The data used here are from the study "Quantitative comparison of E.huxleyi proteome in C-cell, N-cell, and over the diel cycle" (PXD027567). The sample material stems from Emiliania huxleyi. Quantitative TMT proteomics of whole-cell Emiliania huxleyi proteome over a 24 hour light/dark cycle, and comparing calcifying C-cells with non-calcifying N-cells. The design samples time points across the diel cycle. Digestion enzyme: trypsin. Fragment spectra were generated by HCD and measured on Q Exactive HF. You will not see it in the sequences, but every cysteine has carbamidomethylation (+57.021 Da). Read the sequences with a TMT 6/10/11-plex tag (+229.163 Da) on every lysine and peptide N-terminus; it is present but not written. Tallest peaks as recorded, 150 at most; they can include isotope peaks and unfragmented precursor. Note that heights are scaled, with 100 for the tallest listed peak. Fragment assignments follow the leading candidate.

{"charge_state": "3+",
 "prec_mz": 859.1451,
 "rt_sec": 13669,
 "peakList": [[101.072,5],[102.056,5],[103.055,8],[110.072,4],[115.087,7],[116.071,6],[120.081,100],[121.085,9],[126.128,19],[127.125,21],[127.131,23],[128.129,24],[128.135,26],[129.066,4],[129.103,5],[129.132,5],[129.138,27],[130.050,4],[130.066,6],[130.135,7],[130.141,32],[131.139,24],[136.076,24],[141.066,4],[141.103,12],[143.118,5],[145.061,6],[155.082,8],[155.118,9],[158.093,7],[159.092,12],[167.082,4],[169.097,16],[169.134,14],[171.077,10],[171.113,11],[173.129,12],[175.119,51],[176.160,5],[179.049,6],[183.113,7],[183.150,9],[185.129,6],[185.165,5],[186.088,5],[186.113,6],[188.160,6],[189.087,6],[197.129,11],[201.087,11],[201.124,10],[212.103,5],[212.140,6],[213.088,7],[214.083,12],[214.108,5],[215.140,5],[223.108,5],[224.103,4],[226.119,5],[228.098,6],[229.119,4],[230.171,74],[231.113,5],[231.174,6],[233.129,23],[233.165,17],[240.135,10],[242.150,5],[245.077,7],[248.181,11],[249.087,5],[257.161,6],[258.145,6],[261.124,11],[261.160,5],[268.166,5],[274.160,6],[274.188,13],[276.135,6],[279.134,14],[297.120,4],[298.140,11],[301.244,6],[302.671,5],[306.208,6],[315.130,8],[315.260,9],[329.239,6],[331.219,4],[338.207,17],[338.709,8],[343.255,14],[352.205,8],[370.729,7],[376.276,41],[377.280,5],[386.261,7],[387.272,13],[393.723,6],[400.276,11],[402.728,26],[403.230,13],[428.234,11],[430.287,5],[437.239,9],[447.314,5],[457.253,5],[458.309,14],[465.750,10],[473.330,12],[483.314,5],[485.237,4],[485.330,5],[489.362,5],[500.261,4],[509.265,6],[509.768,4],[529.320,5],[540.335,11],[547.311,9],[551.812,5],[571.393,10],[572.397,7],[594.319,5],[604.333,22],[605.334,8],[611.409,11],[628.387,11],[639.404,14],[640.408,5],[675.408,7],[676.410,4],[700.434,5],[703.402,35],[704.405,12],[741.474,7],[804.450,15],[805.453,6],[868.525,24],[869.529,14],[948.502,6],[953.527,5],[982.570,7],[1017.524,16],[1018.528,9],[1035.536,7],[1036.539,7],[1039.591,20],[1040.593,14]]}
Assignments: 175.12 [y1], 274.19 [y2], 387.27 [y3], 458.31 [y4], 571.39 [y5], 700.43 [y6], 868.53 [y8], 982.57 [y9], 1039.59 [y10], 343.26 [b1], 400.28 [b2], 547.31 [b3], 604.33 [b4], 703.40 [b5], 804.45 [b6], 948.50 [b8], 1035.54 [b9], 158.09 [y1-NH3], 257.16 [y2-NH3], 483.31 [b3-CH4SO], 540.34 [b4-CH4SO], 639.40 [b5-CH4SO], 1017.52 [b9-H2O], 315.26 [a1], 675.41 [a5], 240.14 [int. GVT-H2O], 242.15 [int. IGA], 258.15 [int. GVT], 276.14 [int. GAF], 298.14 [int. PAE], 102.06 [imm E], 120.08 [imm F], 230.17 [cleaved tag], 126.13 [tag reporter], 127.13 [tag reporter], 127.13 [tag reporter], 128.13 [tag reporter], 128.14 [tag reporter], 129.13 [tag reporter], 129.14 [tag reporter], 130.14 [tag reporter], 130.14 [tag reporter], 131.14 [tag reporter], 121.09 [imm F M+1], 231.17 [cleaved tag M+1], 572.40 [y5 M+1], 605.33 [b4 M+1], 640.41 [b5-CH4SO M+1], 676.41 [a5 M+1], 704.41 [b5 M+1], 805.45 [b6 M+1], 869.53 [y8 M+1], 1018.53 [b9-H2O M+1], 1036.54 [b9 M+1], 1040.59 [y10 M+1]
Peptide: LGM(ox)GVTSGSIGAFIGNPAELALVR - 99%
Modifications: oxidation on M3 | Calculated monoisotopic mass: 2574.4042 Da | Backbone bonds with an ion: 17 of 23 | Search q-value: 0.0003